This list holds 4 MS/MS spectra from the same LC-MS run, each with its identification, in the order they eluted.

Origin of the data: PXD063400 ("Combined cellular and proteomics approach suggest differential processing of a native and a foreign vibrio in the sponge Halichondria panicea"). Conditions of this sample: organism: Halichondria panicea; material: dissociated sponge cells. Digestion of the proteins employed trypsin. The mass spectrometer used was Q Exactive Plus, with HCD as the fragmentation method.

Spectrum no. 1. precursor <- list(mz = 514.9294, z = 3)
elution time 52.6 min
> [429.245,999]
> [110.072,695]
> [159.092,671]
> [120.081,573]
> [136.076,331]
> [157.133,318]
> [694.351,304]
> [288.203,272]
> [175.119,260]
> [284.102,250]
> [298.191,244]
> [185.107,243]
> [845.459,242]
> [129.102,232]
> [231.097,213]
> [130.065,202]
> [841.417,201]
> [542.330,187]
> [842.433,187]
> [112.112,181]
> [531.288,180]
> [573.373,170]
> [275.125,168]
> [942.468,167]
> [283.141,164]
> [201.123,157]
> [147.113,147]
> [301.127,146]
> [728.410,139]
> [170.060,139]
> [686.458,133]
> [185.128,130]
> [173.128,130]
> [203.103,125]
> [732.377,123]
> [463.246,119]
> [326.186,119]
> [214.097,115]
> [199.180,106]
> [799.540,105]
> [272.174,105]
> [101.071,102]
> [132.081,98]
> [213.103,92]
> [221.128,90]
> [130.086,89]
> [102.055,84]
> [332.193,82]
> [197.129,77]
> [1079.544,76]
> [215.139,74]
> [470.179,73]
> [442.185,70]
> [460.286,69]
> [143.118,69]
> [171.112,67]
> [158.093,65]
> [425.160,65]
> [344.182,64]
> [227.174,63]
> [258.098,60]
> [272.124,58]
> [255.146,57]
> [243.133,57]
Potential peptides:
  IWHYTFYNELR isolated at M+1, probability 90%
Mods: none | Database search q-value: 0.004 | Observed mass: 1541.766 Da (M+1 peak)
Peak assignments:
> [429.245,999] n/a
> [110.072,695] imm(H)
> [159.092,671] imm(W)
> [120.081,573] imm(F)
> [136.076,331] imm(Y)
> [157.133,318] n/a
> [694.351,304] y5
> [288.203,272] y2
> [175.119,260] y1
> [284.102,250] n/a
> [298.191,244] n/a
> [185.107,243] n/a
> [845.459,242] n/a
> [129.102,232] n/a
> [231.097,213] n/a
> [130.065,202] n/a
> [841.417,201] y6
> [542.330,187] n/a
> [842.433,187] n/a
> [112.112,181] n/a
> [531.288,180] y4
> [573.373,170] n/a
> [275.125,168] n/a
> [942.468,167] y7
> [283.141,164] n/a
> [201.123,157] n/a
> [147.113,147] n/a
> [301.127,146] n/a
> [728.410,139] n/a
> [170.060,139] n/a
> [686.458,133] n/a
> [185.128,130] n/a
> [173.128,130] n/a
> [203.103,125] n/a
> [732.377,123] n/a
> [463.246,119] n/a
> [326.186,119] n/a
> [214.097,115] n/a
> [199.180,106] n/a
> [799.540,105] n/a
> [272.174,105] a2
> [101.071,102] n/a
> [132.081,98] n/a
> [213.103,92] n/a
> [221.128,90] n/a
> [130.086,89] n/a
> [102.055,84] imm(E)
> [332.193,82] n/a
> [197.129,77] n/a
> [1079.544,76] n/a
> [215.139,74] n/a
> [470.179,73] n/a
> [442.185,70] n/a
> [460.286,69] n/a
> [143.118,69] n/a
> [171.112,67] n/a
> [158.093,65] y1-NH3
> [425.160,65] n/a
> [344.182,64] n/a
> [227.174,63] n/a
> [258.098,60] n/a
> [272.124,58] n/a
> [255.146,57] n/a
> [243.133,57] n/a

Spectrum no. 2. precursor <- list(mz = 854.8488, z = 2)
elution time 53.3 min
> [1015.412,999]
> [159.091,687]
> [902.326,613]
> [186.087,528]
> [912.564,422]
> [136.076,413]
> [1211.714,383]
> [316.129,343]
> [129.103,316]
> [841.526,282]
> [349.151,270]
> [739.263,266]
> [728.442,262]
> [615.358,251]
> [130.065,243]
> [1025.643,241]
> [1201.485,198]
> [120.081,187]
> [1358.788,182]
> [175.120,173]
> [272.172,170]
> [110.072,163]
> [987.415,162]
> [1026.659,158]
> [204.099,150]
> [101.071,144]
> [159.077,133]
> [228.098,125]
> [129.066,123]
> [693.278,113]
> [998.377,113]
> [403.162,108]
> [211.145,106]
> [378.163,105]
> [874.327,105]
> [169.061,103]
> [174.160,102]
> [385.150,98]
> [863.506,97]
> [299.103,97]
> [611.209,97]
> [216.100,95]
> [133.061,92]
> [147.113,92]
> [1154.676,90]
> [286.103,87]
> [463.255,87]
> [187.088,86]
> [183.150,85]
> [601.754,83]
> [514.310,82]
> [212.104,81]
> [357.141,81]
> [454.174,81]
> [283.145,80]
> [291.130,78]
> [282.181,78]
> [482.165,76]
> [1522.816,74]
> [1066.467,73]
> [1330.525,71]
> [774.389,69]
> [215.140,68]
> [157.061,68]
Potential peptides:
  HNDDEQYIWESDSA, probability 90%
Mods: none | Precursor error: +10.6 ppm | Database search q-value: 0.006 | Observed mass: 1707.683 Da | Termini: one end was not made by the enzyme
Peak assignments:
> [1015.412,999] b8
> [159.091,687] imm(W)
> [902.326,613] b7
> [186.087,528] n/a
> [912.564,422] n/a
> [136.076,413] imm(Y)
> [1211.714,383] n/a
> [316.129,343] n/a
> [129.103,316] n/a
> [841.526,282] n/a
> [349.151,270] n/a
> [739.263,266] b6
> [728.442,262] n/a
> [615.358,251] n/a
> [130.065,243] n/a
> [1025.643,241] n/a
> [1201.485,198] b9
> [120.081,187] n/a
> [1358.788,182] n/a
> [175.120,173] n/a
> [272.172,170] n/a
> [110.072,163] imm(H)
> [987.415,162] a8
> [1026.659,158] n/a
> [204.099,150] n/a
> [101.071,144] imm(Q)
> [159.077,133] y2-H2O
> [228.098,125] n/a
> [129.066,123] n/a
> [693.278,113] n/a
> [998.377,113] b8-NH3
> [403.162,108] int. WES
> [211.145,106] n/a
> [378.163,105] n/a
> [874.327,105] a7
> [169.061,103] n/a
> [174.160,102] n/a
> [385.150,98] int. WES-H2O
> [863.506,97] n/a
> [299.103,97] n/a
> [611.209,97] b5
> [216.100,95] n/a
> [133.061,92] n/a
> [147.113,92] n/a
> [1154.676,90] n/a
> [286.103,87] n/a
> [463.255,87] n/a
> [187.088,86] n/a
> [183.150,85] n/a
> [601.754,83] n/a
> [514.310,82] n/a
> [212.104,81] n/a
> [357.141,81] n/a
> [454.174,81] n/a
> [283.145,80] n/a
> [291.130,78] n/a
> [282.181,78] n/a
> [482.165,76] b4
> [1522.816,74] n/a
> [1066.467,73] n/a
> [1330.525,71] b10
> [774.389,69] n/a
> [215.140,68] n/a
> [157.061,68] n/a

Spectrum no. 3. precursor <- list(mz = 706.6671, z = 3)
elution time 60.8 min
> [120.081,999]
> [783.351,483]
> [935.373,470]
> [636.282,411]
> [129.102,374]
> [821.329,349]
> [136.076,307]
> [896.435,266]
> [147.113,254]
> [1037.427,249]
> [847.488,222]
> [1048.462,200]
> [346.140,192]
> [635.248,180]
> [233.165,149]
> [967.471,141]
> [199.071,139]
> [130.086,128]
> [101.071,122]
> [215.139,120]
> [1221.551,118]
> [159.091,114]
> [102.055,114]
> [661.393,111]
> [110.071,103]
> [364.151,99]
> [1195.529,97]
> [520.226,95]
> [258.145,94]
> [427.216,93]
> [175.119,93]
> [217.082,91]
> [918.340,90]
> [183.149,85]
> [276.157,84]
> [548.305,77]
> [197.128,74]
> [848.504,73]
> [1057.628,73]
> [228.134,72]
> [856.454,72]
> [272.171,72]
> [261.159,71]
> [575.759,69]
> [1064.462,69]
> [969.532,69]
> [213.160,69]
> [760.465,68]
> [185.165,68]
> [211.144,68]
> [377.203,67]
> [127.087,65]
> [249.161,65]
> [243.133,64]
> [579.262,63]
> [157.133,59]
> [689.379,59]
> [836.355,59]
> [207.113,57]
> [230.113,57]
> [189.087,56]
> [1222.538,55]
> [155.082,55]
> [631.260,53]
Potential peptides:
  KYDWQDSNLALFGSDTEK isolated at M+1, probability 99%
Mods: none | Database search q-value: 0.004 | Observed mass: 2116.979 Da (M+1 peak)
Peak assignments:
> [120.081,999] imm(F)
> [783.351,483] y7
> [935.373,470] n/a
> [636.282,411] y6
> [129.102,374] y1-H2O
> [821.329,349] n/a
> [136.076,307] imm(Y)
> [896.435,266] y8
> [147.113,254] y1
> [1037.427,249] b8
> [847.488,222] n/a
> [1048.462,200] n/a
> [346.140,192] n/a
> [635.248,180] n/a
> [233.165,149] int. LF-CO
> [967.471,141] y9
> [199.071,139] int. DT-H2O
> [130.086,128] y1-NH3
> [101.071,122] imm(Q)
> [215.139,120] n/a
> [1221.551,118] b10
> [159.091,114] imm(W)
> [102.055,114] imm(E)
> [661.393,111] n/a
> [110.071,103] n/a
> [364.151,99] n/a
> [1195.529,97] n/a
> [520.226,95] n/a
> [258.145,94] y2-H2O
> [427.216,93] n/a
> [175.119,93] n/a
> [217.082,91] int. DT
> [918.340,90] n/a
> [183.149,85] n/a
> [276.157,84] y2
> [548.305,77] n/a
> [197.128,74] n/a
> [848.504,73] n/a
> [1057.628,73] n/a
> [228.134,72] int. NL
> [856.454,72] n/a
> [272.171,72] n/a
> [261.159,71] int. LF
> [575.759,69] b9^2
> [1064.462,69] n/a
> [969.532,69] n/a
> [213.160,69] n/a
> [760.465,68] n/a
> [185.165,68] n/a
> [211.144,68] n/a
> [377.203,67] y3
> [127.087,65] n/a
> [249.161,65] n/a
> [243.133,64] n/a
> [579.262,63] y5
> [157.133,59] n/a
> [689.379,59] n/a
> [836.355,59] b6
> [207.113,57] n/a
> [230.113,57] n/a
> [189.087,56] int. DT-CO
> [1222.538,55] n/a
> [155.082,55] n/a
> [631.260,53] n/a

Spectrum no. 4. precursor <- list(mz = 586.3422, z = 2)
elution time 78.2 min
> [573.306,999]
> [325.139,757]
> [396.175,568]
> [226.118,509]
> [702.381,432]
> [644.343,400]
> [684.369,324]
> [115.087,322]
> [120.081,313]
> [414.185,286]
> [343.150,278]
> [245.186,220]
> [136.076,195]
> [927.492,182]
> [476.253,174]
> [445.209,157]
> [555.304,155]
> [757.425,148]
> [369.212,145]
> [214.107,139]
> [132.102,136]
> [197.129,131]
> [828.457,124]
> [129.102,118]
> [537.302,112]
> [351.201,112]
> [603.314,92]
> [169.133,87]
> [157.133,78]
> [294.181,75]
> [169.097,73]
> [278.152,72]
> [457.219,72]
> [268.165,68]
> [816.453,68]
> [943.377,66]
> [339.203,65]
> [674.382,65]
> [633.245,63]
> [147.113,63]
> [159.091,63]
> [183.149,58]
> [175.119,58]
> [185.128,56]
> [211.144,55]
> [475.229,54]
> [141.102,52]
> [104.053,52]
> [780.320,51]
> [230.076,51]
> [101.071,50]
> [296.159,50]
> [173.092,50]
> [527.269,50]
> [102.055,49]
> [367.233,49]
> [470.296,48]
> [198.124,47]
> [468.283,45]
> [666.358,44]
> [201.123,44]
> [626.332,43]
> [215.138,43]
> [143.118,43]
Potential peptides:
  EIVALAPPTMK isolated at M+2, probability 99%
Mods: none | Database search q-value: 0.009 | Observed mass: 1170.670 Da (M+2 peak)
Peak assignments:
> [573.306,999] y5
> [325.139,757] n/a
> [396.175,568] n/a
> [226.118,509] n/a
> [702.381,432] n/a
> [644.343,400] y6
> [684.369,324] n/a
> [115.087,322] n/a
> [120.081,313] n/a
> [414.185,286] n/a
> [343.150,278] n/a
> [245.186,220] n/a
> [136.076,195] n/a
> [927.492,182] n/a
> [476.253,174] y4
> [445.209,157] n/a
> [555.304,155] n/a
> [757.425,148] y7
> [369.212,145] n/a
> [214.107,139] n/a
> [132.102,136] n/a
> [197.129,131] n/a
> [828.457,124] y8
> [129.102,118] y1-H2O
> [537.302,112] n/a
> [351.201,112] n/a
> [603.314,92] n/a
> [169.133,87] n/a
> [157.133,78] n/a
> [294.181,75] n/a
> [169.097,73] n/a
> [278.152,72] y2
> [457.219,72] n/a
> [268.165,68] n/a
> [816.453,68] n/a
> [943.377,66] n/a
> [339.203,65] n/a
> [674.382,65] n/a
> [633.245,63] n/a
> [147.113,63] y1
> [159.091,63] n/a
> [183.149,58] n/a
> [175.119,58] n/a
> [185.128,56] n/a
> [211.144,55] n/a
> [475.229,54] n/a
> [141.102,52] n/a
> [104.053,52] imm(M)
> [780.320,51] n/a
> [230.076,51] n/a
> [101.071,50] n/a
> [296.159,50] int. PPT
> [173.092,50] n/a
> [527.269,50] n/a
> [102.055,49] a1
> [367.233,49] n/a
> [470.296,48] n/a
> [198.124,47] n/a
> [468.283,45] n/a
> [666.358,44] n/a
> [201.123,44] n/a
> [626.332,43] y6-H2O
> [215.138,43] a2
> [143.118,43] n/a